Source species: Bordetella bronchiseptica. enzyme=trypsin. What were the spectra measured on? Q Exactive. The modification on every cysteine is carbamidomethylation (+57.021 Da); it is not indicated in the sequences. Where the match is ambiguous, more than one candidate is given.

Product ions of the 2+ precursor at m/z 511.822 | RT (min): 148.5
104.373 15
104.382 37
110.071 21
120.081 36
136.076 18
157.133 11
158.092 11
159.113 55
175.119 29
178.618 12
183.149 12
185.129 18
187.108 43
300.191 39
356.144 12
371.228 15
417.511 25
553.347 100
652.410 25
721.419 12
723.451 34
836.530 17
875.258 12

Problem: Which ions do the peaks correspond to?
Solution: y1 (175.12) | y5 (553.35) | y6 (652.41) | y7 (723.45) | y8 (836.53) | b2 (187.11) | b3 (300.19) | b4 (371.23) | y1-NH3 (158.09) | a2 (159.11) | internal-IA-CO (157.13) | internal-IA (185.13)

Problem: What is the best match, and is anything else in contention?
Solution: SVIAVPPLAR
Probability: 99%

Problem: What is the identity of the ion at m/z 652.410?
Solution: m/z 652.410 corresponds to y6, i.e. the last 6 residues (VPPLAR), charge 1+.